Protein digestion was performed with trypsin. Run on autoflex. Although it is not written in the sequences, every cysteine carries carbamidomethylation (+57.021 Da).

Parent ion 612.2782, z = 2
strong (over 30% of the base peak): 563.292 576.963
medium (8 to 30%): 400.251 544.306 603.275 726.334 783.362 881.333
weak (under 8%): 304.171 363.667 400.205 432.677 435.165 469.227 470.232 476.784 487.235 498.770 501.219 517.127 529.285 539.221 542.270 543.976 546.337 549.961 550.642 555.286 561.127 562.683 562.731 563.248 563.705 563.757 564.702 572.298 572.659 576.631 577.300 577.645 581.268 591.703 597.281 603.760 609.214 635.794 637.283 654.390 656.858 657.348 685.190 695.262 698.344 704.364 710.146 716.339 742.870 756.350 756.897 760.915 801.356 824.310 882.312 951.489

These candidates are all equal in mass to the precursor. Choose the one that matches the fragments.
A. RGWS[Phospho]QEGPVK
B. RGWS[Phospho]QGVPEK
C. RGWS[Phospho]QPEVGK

(A)

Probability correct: 0.99
Explained peaks: y4 at 400.25, y5 at 529.29, y6 at 657.35, b3 at 400.21, b5 at 695.26, b6 at 824.31, b7 at 881.33, b9++ at 539.22, b4-H3PO4 at 469.23, b5-H3PO4 at 597.28, b6-H3PO4 at 726.33, b6-H3PO4++ at 363.67, b7-H3PO4 at 783.36, precursor-H3PO4++ at 563.29, precursor-H2O++ at 603.28, precursor-NH3++ at 603.76